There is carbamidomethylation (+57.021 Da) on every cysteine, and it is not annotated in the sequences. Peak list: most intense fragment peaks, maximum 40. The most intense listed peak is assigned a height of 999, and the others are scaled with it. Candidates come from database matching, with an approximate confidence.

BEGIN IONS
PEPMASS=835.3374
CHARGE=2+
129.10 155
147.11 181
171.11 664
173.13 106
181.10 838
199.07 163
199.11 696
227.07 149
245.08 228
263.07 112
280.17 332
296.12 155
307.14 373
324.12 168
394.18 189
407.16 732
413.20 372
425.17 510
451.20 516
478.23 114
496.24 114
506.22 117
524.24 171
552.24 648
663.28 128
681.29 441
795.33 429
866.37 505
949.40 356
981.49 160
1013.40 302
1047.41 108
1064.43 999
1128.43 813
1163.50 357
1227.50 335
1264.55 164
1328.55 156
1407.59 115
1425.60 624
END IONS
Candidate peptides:
#1 EDPTVDM(ox)ANETGSCK (confidence 0.99)
Modifications: oxidation on M7 | Precursor mass error: -0.3 ppm | Intensity explained: 82% | Backbone bonds with an ion: 12 of 14 | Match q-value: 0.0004 | Neutral mass: 1668.660 Da
Interpreted peaks: 129.10 y(1)-H2O | 147.11 y(1) | 171.11 int PT-CO | 181.10 int PT-H2O | 199.11 int PT | 227.07 b(2)-H2O | 245.08 b(2) | 263.07 int DM(ox) | 307.14 y(2) | 324.12 b(3)-H2O | 394.18 y(3) | 413.20 int DPTV | 425.17 b(4)-H2O | 451.20 y(4) | 524.24 b(5)-H2O | 552.24 y(5) | 663.28 y(6)-H2O | 795.33 y(7) | 866.37 y(8) | 949.40 y(9)-CH4SO | 1013.40 y(9) | 1064.43 y(10)-CH4SO | 1128.43 y(10) | 1163.50 y(11)-CH4SO | 1227.50 y(11) | 1264.55 y(12)-CH4SO | 1328.55 y(12) | 1407.59 y(13)-H2O | 1425.60 y(13)

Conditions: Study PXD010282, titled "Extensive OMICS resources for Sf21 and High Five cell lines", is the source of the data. The study's record names Spodoptera frugiperda and Trichoplusia ni. Conditions of this sample: strain: Sf21; material: cells; extract: tryptic peptides, high pH reversed-phase prefractionated; method: MaxQuant Andromeda peak list, HCD FTMS. The protein sample was treated with trypsin for digestion. Fragment peaks have been charge-reduced to 1+ wherever their charge could be determined.